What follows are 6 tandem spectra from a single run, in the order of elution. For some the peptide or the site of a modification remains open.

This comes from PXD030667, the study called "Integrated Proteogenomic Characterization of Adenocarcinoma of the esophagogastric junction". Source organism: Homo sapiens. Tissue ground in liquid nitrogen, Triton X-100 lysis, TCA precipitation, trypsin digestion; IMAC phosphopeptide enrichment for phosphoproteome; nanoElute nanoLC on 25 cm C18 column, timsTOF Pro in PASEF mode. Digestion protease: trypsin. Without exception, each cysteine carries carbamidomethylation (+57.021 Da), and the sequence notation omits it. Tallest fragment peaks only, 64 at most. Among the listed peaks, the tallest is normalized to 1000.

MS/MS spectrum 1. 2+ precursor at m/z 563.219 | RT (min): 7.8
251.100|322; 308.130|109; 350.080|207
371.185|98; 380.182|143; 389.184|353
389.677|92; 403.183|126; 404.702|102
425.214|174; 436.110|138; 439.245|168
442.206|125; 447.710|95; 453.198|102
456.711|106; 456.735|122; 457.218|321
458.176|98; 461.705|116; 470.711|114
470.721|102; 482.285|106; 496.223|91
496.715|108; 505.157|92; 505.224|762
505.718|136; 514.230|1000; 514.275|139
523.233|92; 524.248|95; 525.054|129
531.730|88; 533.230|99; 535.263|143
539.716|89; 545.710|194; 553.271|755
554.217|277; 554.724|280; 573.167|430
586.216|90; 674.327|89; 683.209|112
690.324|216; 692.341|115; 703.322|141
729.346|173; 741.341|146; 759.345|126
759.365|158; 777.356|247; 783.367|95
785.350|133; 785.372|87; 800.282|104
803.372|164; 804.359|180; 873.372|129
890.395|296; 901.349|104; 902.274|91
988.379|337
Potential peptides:
1. HSTVQHSYS[Phospho] (98%)
Calculated mass: 1124.4288 Da
Fragment ions:
251.100|322 = y2-H3PO4; 308.130|109 = b3-H2O; 350.080|207 = unknown
371.185|98 = unknown; 380.182|143 = b7-H2O++; 389.184|353 = b7++
389.677|92 = unknown; 403.183|126 = unknown; 404.702|102 = unknown
425.214|174 = b4; 436.110|138 = y3; 439.245|168 = unknown
442.206|125 = unknown; 447.710|95 = unknown; 453.198|102 = unknown
456.711|106 = unknown; 456.735|122 = unknown; 457.218|321 = unknown
458.176|98 = unknown; 461.705|116 = b8-H2O++; 470.711|114 = unknown
470.721|102 = b8++; 482.285|106 = unknown; 496.223|91 = unknown
496.715|108 = unknown; 505.157|92 = unknown; 505.224|762 = unknown
505.718|136 = unknown; 514.230|1000 = precursor-H3PO4++; 514.275|139 = unknown
523.233|92 = unknown; 524.248|95 = unknown; 525.054|129 = unknown
531.730|88 = unknown; 533.230|99 = unknown; 535.263|143 = b5-H2O
539.716|89 = unknown; 545.710|194 = unknown; 553.271|755 = b5
554.217|277 = precursor-H2O++; 554.724|280 = precursor-H2O++ isotope; 573.167|430 = y4
586.216|90 = unknown; 674.327|89 = unknown; 683.209|112 = y5-H2O
690.324|216 = b6; 692.341|115 = unknown; 703.322|141 = unknown
729.346|173 = unknown; 741.341|146 = unknown; 759.345|126 = b7-H2O
759.365|158 = unknown; 777.356|247 = b7; 783.367|95 = unknown
785.350|133 = unknown; 785.372|87 = unknown; 800.282|104 = y6
803.372|164 = y7-H3PO4; 804.359|180 = unknown; 873.372|129 = unknown
890.395|296 = y8-H3PO4; 901.349|104 = y7; 902.274|91 = unknown
988.379|337 = y8

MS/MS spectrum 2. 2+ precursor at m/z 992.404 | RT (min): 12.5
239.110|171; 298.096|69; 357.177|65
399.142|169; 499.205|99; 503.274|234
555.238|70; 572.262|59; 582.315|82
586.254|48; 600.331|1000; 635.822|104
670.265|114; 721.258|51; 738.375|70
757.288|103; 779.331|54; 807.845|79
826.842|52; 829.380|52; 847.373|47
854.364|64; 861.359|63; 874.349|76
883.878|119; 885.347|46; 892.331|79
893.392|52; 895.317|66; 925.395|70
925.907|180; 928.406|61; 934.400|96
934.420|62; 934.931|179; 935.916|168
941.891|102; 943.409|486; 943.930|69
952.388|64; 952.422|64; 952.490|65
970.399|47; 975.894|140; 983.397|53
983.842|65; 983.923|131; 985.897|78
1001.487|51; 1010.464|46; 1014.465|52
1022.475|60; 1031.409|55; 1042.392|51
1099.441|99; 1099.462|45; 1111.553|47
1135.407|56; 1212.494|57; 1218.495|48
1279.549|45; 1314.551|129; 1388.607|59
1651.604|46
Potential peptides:
1. THCVGDSQSSASS[Phospho]PPATSK (85%)
2. THCVGDSQSSAS[Phospho]SPPATSK (10%)
Calculated mass: 1982.8041 Da
Fragment ions (top candidate):
239.110|171 = b2; 298.096|69 = int. HC; 357.177|65 = int. PATS
399.142|169 = b3; 499.205|99 = unknown; 503.274|234 = y5
555.238|70 = b5; 572.262|59 = unknown; 582.315|82 = y6-H2O
586.254|48 = unknown; 600.331|1000 = y6; 635.822|104 = unknown
670.265|114 = b6; 721.258|51 = unknown; 738.375|70 = unknown
757.288|103 = b7; 779.331|54 = unknown; 807.845|79 = unknown
826.842|52 = b17-H3PO4++; 829.380|52 = unknown; 847.373|47 = unknown
854.364|64 = y8; 861.359|63 = unknown; 874.349|76 = unknown
883.878|119 = unknown; 885.347|46 = b8; 892.331|79 = unknown
893.392|52 = unknown; 895.317|66 = unknown; 925.395|70 = y9
925.907|180 = unknown; 928.406|61 = unknown; 934.400|96 = unknown
934.420|62 = unknown; 934.931|179 = unknown; 935.916|168 = unknown
941.891|102 = y18++; 943.409|486 = precursor-H3PO4++; 943.930|69 = unknown
952.388|64 = unknown; 952.422|64 = unknown; 952.490|65 = unknown
970.399|47 = unknown; 975.894|140 = unknown; 983.397|53 = precursor-H2O++
983.842|65 = unknown; 983.923|131 = unknown; 985.897|78 = unknown
1001.487|51 = y11-H3PO4; 1010.464|46 = unknown; 1014.465|52 = unknown
1022.475|60 = unknown; 1031.409|55 = unknown; 1042.392|51 = b10-NH3
1099.441|99 = unknown; 1099.462|45 = y11; 1111.553|47 = unknown
1135.407|56 = unknown; 1212.494|57 = unknown; 1218.495|48 = unknown
1279.549|45 = unknown; 1314.551|129 = y13; 1388.607|59 = y15-H3PO4
1651.604|46 = unknown

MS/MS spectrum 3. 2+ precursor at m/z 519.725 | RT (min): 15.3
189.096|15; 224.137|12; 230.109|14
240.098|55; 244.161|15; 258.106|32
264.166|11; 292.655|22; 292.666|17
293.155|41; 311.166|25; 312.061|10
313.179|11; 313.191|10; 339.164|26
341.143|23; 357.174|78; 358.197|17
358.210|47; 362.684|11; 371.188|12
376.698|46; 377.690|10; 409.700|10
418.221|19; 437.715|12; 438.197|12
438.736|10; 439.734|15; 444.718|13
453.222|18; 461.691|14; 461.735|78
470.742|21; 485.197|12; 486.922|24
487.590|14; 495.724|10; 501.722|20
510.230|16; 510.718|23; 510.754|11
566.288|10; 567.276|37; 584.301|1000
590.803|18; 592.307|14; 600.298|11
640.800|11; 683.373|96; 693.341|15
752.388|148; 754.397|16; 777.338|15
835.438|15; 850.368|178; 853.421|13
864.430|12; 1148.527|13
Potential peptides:
1. STS[Phospho]VPENPK (99%)
Calculated mass: 1037.4431 Da
Fragment ions:
189.096|15 = unknown; 224.137|12 = unknown; 230.109|14 = unknown
240.098|55 = unknown; 244.161|15 = y2; 258.106|32 = b3-H3PO4
264.166|11 = unknown; 292.655|22 = y5++; 292.666|17 = unknown
293.155|41 = unknown; 311.166|25 = unknown; 312.061|10 = unknown
313.179|11 = unknown; 313.191|10 = unknown; 339.164|26 = unknown
341.143|23 = int. PEN; 357.174|78 = b4-H3PO4; 358.197|17 = unknown
358.210|47 = y3; 362.684|11 = unknown; 371.188|12 = unknown
376.698|46 = y7-H3PO4++; 377.690|10 = unknown; 409.700|10 = unknown
418.221|19 = unknown; 437.715|12 = unknown; 438.197|12 = int. PENP
438.736|10 = unknown; 439.734|15 = unknown; 444.718|13 = unknown
453.222|18 = unknown; 461.691|14 = unknown; 461.735|78 = unknown
470.742|21 = precursor-H3PO4++; 485.197|12 = unknown; 486.922|24 = unknown
487.590|14 = unknown; 495.724|10 = unknown; 501.722|20 = unknown
510.230|16 = unknown; 510.718|23 = precursor-H2O++; 510.754|11 = unknown
566.288|10 = y5-H2O; 567.276|37 = y5-NH3; 584.301|1000 = y5
590.803|18 = unknown; 592.307|14 = unknown; 600.298|11 = unknown
640.800|11 = unknown; 683.373|96 = y6; 693.341|15 = unknown
752.388|148 = y7-H3PO4; 754.397|16 = unknown; 777.338|15 = unknown
835.438|15 = unknown; 850.368|178 = y7; 853.421|13 = unknown
864.430|12 = unknown; 1148.527|13 = unknown

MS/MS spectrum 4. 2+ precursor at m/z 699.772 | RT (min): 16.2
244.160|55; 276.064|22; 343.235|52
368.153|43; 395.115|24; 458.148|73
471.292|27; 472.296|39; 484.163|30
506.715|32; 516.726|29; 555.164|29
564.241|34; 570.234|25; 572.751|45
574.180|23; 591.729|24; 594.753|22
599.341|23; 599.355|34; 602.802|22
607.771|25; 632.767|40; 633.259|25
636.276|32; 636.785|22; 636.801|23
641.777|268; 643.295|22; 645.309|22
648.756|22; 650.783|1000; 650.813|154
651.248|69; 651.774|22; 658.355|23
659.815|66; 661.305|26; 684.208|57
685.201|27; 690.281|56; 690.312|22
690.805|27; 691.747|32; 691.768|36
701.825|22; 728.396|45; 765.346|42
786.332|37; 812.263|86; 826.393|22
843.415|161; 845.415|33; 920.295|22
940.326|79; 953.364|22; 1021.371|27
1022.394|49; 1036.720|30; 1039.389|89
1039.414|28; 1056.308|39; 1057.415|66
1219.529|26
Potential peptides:
1. S[Phospho]SDGEDEQQVPK (50%)
2. SS[Phospho]DGEDEQQVPK (50%)
Fragment ions (top candidate):
244.160|55 = unknown; 276.064|22 = unknown; 343.235|52 = y3
368.153|43 = unknown; 395.115|24 = unknown; 458.148|73 = b5-H3PO4
471.292|27 = y4; 472.296|39 = unknown; 484.163|30 = unknown
506.715|32 = unknown; 516.726|29 = unknown; 555.164|29 = unknown
564.241|34 = y10-NH3++; 570.234|25 = unknown; 572.751|45 = y10++
574.180|23 = unknown; 591.729|24 = unknown; 594.753|22 = unknown
599.341|23 = unknown; 599.355|34 = y5; 602.802|22 = unknown
607.771|25 = y11-NH3++; 632.767|40 = unknown; 633.259|25 = unknown
636.276|32 = unknown; 636.785|22 = unknown; 636.801|23 = unknown
641.777|268 = unknown; 643.295|22 = unknown; 645.309|22 = unknown
648.756|22 = unknown; 650.783|1000 = precursor-H3PO4++; 650.813|154 = unknown
651.248|69 = unknown; 651.774|22 = unknown; 658.355|23 = unknown
659.815|66 = unknown; 661.305|26 = unknown; 684.208|57 = unknown
685.201|27 = unknown; 690.281|56 = unknown; 690.312|22 = unknown
690.805|27 = unknown; 691.747|32 = unknown; 691.768|36 = unknown
701.825|22 = unknown; 728.396|45 = y6; 765.346|42 = unknown
786.332|37 = unknown; 812.263|86 = unknown; 826.393|22 = y7-NH3
843.415|161 = y7; 845.415|33 = unknown; 920.295|22 = unknown
940.326|79 = unknown; 953.364|22 = unknown; 1021.371|27 = unknown
1022.394|49 = unknown; 1036.720|30 = unknown; 1039.389|89 = unknown
1039.414|28 = unknown; 1056.308|39 = b9; 1057.415|66 = b10-H3PO4
1219.529|26 = unknown

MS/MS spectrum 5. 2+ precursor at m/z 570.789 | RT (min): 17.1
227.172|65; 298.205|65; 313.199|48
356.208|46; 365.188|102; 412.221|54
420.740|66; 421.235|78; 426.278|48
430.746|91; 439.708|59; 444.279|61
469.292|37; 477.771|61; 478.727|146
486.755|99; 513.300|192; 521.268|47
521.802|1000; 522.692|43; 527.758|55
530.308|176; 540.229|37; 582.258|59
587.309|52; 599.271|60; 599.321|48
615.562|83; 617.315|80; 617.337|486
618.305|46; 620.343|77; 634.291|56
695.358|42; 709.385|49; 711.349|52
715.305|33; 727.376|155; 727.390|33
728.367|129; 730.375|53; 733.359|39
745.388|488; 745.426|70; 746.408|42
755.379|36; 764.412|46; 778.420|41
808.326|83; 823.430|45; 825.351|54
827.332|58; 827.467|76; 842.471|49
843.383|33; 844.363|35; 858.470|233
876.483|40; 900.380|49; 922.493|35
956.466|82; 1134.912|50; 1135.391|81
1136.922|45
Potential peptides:
1. ALLQSSAS[Phospho]RK (45%)
2. ALLQSS[Phospho]ASRK (40%)
3. none of these (15%)
Fragment ions (top candidate):
227.172|65 = unknown; 298.205|65 = unknown; 313.199|48 = unknown
356.208|46 = unknown; 365.188|102 = unknown; 412.221|54 = unknown
420.740|66 = unknown; 421.235|78 = unknown; 426.278|48 = b4
430.746|91 = unknown; 439.708|59 = unknown; 444.279|61 = unknown
469.292|37 = unknown; 477.771|61 = unknown; 478.727|146 = y8++
486.755|99 = unknown; 513.300|192 = b5; 521.268|47 = unknown
521.802|1000 = precursor-H3PO4++; 522.692|43 = unknown; 527.758|55 = unknown
530.308|176 = y5-H3PO4; 540.229|37 = unknown; 582.258|59 = unknown
587.309|52 = unknown; 599.271|60 = unknown; 599.321|48 = unknown
615.562|83 = unknown; 617.315|80 = unknown; 617.337|486 = y6-H3PO4
618.305|46 = unknown; 620.343|77 = unknown; 634.291|56 = unknown
695.358|42 = unknown; 709.385|49 = unknown; 711.349|52 = unknown
715.305|33 = y6; 727.376|155 = unknown; 727.390|33 = unknown
728.367|129 = unknown; 730.375|53 = unknown; 733.359|39 = unknown
745.388|488 = y7-H3PO4; 745.426|70 = unknown; 746.408|42 = unknown
755.379|36 = unknown; 764.412|46 = unknown; 778.420|41 = unknown
808.326|83 = unknown; 823.430|45 = unknown; 825.351|54 = y7-H2O
827.332|58 = unknown; 827.467|76 = unknown; 842.471|49 = unknown
843.383|33 = y7; 844.363|35 = unknown; 858.470|233 = y8-H3PO4
876.483|40 = unknown; 900.380|49 = unknown; 922.493|35 = unknown
956.466|82 = y8; 1134.912|50 = unknown; 1135.391|81 = unknown
1136.922|45 = unknown

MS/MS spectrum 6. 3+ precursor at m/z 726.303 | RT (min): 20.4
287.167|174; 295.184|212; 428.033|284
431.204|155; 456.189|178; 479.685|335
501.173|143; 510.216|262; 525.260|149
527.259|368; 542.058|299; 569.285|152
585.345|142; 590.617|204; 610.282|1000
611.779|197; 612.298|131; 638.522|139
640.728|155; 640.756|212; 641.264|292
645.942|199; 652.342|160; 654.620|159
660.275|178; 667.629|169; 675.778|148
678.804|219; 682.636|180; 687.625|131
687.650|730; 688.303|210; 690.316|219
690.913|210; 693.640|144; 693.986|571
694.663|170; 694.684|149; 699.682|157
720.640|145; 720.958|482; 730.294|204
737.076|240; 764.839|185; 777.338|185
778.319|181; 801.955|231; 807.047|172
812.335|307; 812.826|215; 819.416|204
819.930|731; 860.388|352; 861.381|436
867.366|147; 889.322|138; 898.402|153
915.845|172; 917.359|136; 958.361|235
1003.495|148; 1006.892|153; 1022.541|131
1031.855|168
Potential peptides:
1. [Gln->pyro-Glu]-QSEKPHSTPPQSCTS[Phospho]DLSK (20%)
2. [Gln->pyro-Glu]-QSEKPHST[Phospho]PPQSCTSDLSK (20%)
3. [Gln->pyro-Glu]-QSEKPHSTPPQSCT[Phospho]SDLSK (15%)
4. [Gln->pyro-Glu]-QSEKPHSTPPQSCTSDLS[Phospho]K (10%)
5. none of these (35%)
Fragment ions (top candidate):
287.167|174 = unknown; 295.184|212 = unknown; 428.033|284 = unknown
431.204|155 = unknown; 456.189|178 = unknown; 479.685|335 = unknown
501.173|143 = unknown; 510.216|262 = unknown; 525.260|149 = unknown
527.259|368 = unknown; 542.058|299 = unknown; 569.285|152 = unknown
585.345|142 = unknown; 590.617|204 = unknown; 610.282|1000 = unknown
611.779|197 = unknown; 612.298|131 = unknown; 638.522|139 = unknown
640.728|155 = unknown; 640.756|212 = unknown; 641.264|292 = y11-H2O++
645.942|199 = unknown; 652.342|160 = unknown; 654.620|159 = unknown
660.275|178 = unknown; 667.629|169 = unknown; 675.778|148 = unknown
678.804|219 = unknown; 682.636|180 = unknown; 687.625|131 = unknown
687.650|730 = unknown; 688.303|210 = unknown; 690.316|219 = b6
690.913|210 = unknown; 693.640|144 = precursor-H3PO4+++; 693.986|571 = unknown
694.663|170 = unknown; 694.684|149 = unknown; 699.682|157 = unknown
720.640|145 = precursor-NH3+++; 720.958|482 = unknown; 730.294|204 = y6
737.076|240 = unknown; 764.839|185 = unknown; 777.338|185 = b7
778.319|181 = unknown; 801.955|231 = unknown; 807.047|172 = unknown
812.335|307 = unknown; 812.826|215 = y14++; 819.416|204 = unknown
819.930|731 = unknown; 860.388|352 = b8-H2O; 861.381|436 = b8-NH3
867.366|147 = unknown; 889.322|138 = unknown; 898.402|153 = unknown
915.845|172 = b16++; 917.359|136 = unknown; 958.361|235 = unknown
1003.495|148 = unknown; 1006.892|153 = b18-H2O++; 1022.541|131 = unknown
1031.855|168 = unknown